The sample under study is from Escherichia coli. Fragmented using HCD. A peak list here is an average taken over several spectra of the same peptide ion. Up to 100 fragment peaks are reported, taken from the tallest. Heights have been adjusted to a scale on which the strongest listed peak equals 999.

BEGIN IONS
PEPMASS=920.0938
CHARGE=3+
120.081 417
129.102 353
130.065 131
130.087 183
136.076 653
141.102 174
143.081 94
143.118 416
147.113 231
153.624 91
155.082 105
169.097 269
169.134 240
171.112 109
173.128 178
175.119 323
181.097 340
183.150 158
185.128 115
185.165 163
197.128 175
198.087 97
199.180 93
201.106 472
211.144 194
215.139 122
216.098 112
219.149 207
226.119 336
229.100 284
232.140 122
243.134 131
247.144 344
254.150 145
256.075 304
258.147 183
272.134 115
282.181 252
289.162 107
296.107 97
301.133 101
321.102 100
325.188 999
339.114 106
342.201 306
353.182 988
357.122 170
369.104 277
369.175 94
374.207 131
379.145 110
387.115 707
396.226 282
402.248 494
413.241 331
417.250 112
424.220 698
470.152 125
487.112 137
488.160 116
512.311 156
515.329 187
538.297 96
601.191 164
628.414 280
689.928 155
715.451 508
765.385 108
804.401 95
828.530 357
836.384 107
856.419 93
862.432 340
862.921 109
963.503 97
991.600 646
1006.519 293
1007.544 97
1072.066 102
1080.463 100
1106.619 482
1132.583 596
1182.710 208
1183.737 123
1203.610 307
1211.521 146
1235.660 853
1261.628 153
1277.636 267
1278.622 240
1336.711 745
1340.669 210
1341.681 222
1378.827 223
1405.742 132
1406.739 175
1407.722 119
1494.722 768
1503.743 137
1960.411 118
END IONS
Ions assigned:
mz,ion
136.076,imm. Y
175.119,y1
272.134,y2-NH3
289.162,y2
402.248,y3
515.329,y4
628.414,y5
715.451,y6
828.530,y7
991.600,y8
1106.619,y9
1235.660,y10
1336.711,y11
Sequence: C(+57.02)CTKPESERMPCTEDYLSLILNR [firm, 99%]
Modified residues: carbamidomethylation on C1
Calculated monoisotopic mass: 2757.2594 Da
Order not fixed by the main ion series: C1-C12